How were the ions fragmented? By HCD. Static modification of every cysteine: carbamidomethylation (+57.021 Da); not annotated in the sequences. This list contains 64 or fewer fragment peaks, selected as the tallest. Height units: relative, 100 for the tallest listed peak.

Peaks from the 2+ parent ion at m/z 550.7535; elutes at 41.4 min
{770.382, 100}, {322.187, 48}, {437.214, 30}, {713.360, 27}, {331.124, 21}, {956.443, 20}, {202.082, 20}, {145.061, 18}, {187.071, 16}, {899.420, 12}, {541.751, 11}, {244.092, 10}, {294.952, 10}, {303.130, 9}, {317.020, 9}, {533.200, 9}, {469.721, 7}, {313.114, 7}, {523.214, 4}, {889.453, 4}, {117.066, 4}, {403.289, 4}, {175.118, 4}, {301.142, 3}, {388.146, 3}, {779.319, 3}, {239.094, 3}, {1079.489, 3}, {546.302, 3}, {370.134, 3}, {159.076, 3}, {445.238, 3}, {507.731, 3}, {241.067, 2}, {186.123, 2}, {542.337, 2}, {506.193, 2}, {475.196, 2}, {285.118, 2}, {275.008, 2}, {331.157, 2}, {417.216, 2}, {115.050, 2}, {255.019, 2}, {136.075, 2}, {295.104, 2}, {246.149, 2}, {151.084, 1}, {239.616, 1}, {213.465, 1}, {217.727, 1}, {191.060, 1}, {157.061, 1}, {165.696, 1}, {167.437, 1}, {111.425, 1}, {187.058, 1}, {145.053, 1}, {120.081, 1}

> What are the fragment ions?
175.12: y1+ +R
322.19: y2+ +F
437.21: y3+ +D
713.36: y5+ +YI
770.38: y6+ +G
899.42: y7+ +E
956.44: y8+ +G
145.06: b2+ +SG
202.08: b3+ +G
331.12: b4+ +E
388.15: b5+ +G
779.32: b8+ +YID
469.72: y8-H2O++
313.11: b4-H2O+
370.13: b5-H2O+
533.20: b6-H2O+
117.07: a2+
303.13: a4+
541.75: precursor-H2O++
115.05: internal GG
159.08: internal GE-CO
187.07: internal GE
244.09: internal GGE
120.08: imm F
136.08: imm Y

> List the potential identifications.
  SGGEGYIDFR	secure, 99%